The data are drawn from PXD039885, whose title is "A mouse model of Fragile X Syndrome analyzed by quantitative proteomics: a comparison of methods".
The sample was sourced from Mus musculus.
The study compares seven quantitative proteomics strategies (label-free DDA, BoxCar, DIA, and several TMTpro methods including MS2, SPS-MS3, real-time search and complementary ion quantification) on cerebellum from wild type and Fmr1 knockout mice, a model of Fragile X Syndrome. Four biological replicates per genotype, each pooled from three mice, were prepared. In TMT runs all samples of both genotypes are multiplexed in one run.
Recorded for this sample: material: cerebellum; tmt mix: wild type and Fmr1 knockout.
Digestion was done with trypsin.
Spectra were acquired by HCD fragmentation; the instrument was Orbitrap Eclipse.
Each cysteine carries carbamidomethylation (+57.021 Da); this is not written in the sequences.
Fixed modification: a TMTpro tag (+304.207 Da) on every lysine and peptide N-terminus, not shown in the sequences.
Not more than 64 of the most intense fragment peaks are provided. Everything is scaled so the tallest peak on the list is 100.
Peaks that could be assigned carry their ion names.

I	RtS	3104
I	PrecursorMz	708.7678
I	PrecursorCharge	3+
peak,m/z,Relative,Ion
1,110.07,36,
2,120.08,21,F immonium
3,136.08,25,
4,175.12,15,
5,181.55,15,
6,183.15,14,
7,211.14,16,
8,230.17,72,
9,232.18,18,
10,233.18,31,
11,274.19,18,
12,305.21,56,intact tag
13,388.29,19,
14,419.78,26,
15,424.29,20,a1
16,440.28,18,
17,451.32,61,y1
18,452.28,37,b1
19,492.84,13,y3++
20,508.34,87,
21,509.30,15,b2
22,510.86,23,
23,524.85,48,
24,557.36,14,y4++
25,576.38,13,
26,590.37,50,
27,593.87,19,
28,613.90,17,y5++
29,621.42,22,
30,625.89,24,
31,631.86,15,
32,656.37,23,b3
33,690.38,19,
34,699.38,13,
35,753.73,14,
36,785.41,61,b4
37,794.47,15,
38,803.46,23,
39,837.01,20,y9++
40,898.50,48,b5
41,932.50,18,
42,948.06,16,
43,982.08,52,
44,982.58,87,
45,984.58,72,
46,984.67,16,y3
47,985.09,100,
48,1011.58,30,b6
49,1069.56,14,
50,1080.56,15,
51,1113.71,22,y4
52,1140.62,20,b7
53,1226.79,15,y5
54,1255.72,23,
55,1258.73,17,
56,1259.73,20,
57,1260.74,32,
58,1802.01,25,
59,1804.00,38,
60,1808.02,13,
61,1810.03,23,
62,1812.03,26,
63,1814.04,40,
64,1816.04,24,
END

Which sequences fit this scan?
FGFEIIETKK [very strong, 99%]

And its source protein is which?
N-alpha-acetyltransferase 50 (Naa50, Q6PGB6), residues 127 to 136.

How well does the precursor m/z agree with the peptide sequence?
The theoretical value, m/z 708.7677, yields a relative error of +0.2 ppm.

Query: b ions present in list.
b1, b2, b3, b4, b5, b6 and b7.

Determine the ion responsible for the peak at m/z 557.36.
Identity of m/z 557.36: y4++ - the last 4 residues (ETKK), charge 2+.